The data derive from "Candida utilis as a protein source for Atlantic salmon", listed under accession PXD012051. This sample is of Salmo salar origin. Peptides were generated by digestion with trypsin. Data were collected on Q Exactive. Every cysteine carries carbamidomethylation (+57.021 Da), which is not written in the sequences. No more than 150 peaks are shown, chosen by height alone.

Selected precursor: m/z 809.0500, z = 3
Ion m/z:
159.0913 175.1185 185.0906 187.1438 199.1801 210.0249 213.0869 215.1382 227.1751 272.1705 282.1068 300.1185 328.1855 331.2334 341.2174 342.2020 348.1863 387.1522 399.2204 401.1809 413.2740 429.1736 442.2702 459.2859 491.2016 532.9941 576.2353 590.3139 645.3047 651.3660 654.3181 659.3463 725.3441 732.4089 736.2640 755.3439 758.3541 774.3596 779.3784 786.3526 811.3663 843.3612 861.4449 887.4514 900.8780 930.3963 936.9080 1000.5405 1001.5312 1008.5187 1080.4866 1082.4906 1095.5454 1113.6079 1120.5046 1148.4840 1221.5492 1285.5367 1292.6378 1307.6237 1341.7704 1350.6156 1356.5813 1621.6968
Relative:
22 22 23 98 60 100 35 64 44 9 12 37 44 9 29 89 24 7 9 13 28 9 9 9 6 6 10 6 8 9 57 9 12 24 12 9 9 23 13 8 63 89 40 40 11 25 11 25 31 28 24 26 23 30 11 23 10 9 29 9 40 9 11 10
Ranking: {"ILDVLADPTM[Oxidation]ATTHGDYTTMSR": "probable"}
Error: -0.8 ppm | Matched intensity: 30% | Backbone bonds with an ion: 8 of 21 | Species: Salmo salar
Peak labels: 175.1185 y1, 758.3541 y6, 930.3963 y8, 843.3612 y15²⁺, 900.8780 y16²⁺, 227.1751 b2, 342.2020 b3, 1082.4906 b20²⁺, 811.3663 y15-CH4SO²⁺, 199.1801 a2, 328.1855 LDV internal, 399.2204 DVLA internal